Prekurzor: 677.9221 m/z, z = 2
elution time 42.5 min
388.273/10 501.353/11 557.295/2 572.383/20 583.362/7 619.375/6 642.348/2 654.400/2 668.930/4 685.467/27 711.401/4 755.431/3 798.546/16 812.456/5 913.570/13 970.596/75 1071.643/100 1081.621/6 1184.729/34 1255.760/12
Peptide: VALTGDIIALAGLK
Probability: 0.99
Mods: none
Elemental formula: C62H111N15O18
Calculated monoisotopic mass: 1353.8232 Da
Precursor error: +4.8 ppm
Backbone bonds with an ion: 8 of 13
Precursor neutral mass: 1353.830 Da
What each peak is:
572.38 y6
685.47 y7
798.55 y8
913.57 y9
970.60 y10
1071.64 y11
1184.73 y12
1255.76 y13
557.30 b6
619.38 y13-H2O^2+

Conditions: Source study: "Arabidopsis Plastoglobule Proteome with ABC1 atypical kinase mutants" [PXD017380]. The biological source of the sample is Arabidopsis thaliana. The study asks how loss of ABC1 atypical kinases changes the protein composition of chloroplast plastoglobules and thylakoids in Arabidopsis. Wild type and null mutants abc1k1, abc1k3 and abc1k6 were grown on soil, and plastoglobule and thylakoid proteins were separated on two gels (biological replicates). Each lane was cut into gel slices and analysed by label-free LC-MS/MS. Experimental condition: strain: Col-0; time: 2.5 weeks growth; medium: soil, 16 hour photoperiod. Digestion protease: trypsin. Acquired on Q Exactive.